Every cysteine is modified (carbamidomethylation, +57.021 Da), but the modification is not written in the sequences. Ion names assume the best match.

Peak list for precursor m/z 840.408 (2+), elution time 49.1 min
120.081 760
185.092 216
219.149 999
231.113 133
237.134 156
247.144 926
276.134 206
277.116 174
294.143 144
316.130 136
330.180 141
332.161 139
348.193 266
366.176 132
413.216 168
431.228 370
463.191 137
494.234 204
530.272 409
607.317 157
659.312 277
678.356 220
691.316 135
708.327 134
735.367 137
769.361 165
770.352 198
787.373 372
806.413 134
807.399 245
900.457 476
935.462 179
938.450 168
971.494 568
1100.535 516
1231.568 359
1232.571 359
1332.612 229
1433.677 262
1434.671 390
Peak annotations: 294.143 [y2 +QF], 530.272 [y4 +HV], 659.312 [y5 +E], 787.373 [y6 +Q], 900.457 [y7 +L], 971.494 [y8 +A], 1100.535 [y9 +E], 1231.568 [y10 +M], 1332.612 [y11 +T], 1433.677 [y12 +T], 247.144 [b2 +VF], 348.193 [b3 +T], 276.134 [y2-18], 277.116 [y2-17], 769.361 [y6-18], 770.352 [y6-17], 708.327 [y12-18(2+)], 330.180 [b3-18], 431.228 [b4-18], 691.316 [b6-18], 219.149 [a2], 237.134 [int. HV], 366.176 [int. EHV], 494.234 [int. QEHV], 120.081 [imm F], 1232.571 [y10 iso1], 1434.671 [y12 iso1]
Peptide candidates:
1) VFTTMEALQEHVQF 99%
Modified residues: none
Formula: C76H114N18O23S
Theoretical neutral mass: 1678.8025 Da
Source protein: Protein FAM170A (FAM170A, A1A519)
Position in protein: 236-249

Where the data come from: Material from Homo sapiens was analysed. The technique used to fragment the peptides was HCD.